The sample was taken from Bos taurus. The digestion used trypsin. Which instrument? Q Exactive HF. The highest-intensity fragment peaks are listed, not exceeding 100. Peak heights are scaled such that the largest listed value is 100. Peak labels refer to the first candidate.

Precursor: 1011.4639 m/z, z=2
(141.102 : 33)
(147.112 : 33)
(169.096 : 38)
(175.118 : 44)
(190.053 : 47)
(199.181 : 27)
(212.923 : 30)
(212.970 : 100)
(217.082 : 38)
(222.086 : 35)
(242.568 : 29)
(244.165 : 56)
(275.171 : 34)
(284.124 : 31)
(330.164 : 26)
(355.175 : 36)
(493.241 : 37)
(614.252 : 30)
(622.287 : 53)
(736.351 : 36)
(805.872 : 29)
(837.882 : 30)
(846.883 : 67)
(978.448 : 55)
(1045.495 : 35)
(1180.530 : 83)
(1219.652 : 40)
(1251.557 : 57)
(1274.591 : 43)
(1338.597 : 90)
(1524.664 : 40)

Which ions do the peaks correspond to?
141.102 is int(PA-CO) | 147.112 is y1 | 169.096 is int(PA) | 217.082 is b2 | 275.171 is y2 | 330.164 is b3 | 355.175 is int(PAW) | 493.241 is y4 | 622.287 is y5 | 837.882 is y16-H2O^2 | 846.883 is y16^2 | 978.448 is y9 | 1045.495 is y10-CH4SO | 1180.530 is y11 | 1251.557 is y12 | 1274.591 is y13-CH4SO | 1338.597 is y13 | 1524.664 is y14

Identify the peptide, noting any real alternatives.
TDLPAWSAAMDAGLEAM[Oxidation]QK (0.99)